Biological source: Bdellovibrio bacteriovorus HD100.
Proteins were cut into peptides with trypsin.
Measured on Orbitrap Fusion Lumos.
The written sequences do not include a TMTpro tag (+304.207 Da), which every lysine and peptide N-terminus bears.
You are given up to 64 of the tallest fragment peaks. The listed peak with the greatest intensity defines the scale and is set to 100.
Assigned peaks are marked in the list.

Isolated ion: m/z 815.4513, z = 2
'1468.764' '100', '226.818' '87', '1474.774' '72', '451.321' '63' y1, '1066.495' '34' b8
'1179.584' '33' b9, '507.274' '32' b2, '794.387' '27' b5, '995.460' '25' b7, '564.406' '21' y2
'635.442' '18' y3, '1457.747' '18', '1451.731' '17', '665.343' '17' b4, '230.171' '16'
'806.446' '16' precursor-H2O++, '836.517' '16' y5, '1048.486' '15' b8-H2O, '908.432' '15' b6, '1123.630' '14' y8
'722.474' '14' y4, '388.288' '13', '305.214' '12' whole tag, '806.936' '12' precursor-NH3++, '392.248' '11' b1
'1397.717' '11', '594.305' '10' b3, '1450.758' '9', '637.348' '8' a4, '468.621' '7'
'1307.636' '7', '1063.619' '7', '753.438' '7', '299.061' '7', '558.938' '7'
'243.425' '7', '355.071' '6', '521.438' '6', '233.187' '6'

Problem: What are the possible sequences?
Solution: SDSAENSAIK
Match probability: 0.99

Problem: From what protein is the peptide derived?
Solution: DNA mismatch repair protein MutL (mutL, Q6MMR0), residues 166 to 175.

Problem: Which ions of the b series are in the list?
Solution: b1, b2, b3, b4, b5, b6, b7, b8 and b9.